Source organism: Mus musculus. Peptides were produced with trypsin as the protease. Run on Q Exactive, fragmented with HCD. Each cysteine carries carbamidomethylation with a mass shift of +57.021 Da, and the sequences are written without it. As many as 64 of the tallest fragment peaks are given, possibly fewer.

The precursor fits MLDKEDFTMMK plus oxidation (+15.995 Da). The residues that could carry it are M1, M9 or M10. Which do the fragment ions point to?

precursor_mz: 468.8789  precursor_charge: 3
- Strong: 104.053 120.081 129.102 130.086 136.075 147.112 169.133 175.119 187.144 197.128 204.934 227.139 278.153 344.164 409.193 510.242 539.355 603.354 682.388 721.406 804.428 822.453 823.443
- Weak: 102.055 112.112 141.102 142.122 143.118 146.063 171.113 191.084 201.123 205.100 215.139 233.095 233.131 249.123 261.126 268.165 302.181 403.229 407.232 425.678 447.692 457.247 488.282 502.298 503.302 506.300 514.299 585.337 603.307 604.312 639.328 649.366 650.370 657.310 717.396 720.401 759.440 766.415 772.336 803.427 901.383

The answer is M1, corresponding to M[Oxidation]LDKEDFTMMK. Agreement with y3 at 409.193, y4 at 510.242 and y6 at 772.336 is found for M1 but not for M9. Looking at y2 at 278.153, y3 at 409.193 and y4 at 510.242, the match is with M1, not with M10.

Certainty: 99%
Interpreted peaks:
147.112 → y1
278.153 → y2
409.193 → y3
205.100 → y3(2+)
510.242 → y4
657.310 → y5
772.336 → y6
901.383 → y7
261.126 → b2
129.102 → y1-18
130.086 → y1-17
197.128 → b2-64
233.131 → a2
102.055 → imm E
104.053 → imm M
120.081 → imm F
Apparently also in the isolation window: IGYPVM[Oxidation]IK (2+), giving b2 171.113, y3 407.232, y4 506.300, y5 603.354, y6 766.415, y7 823.443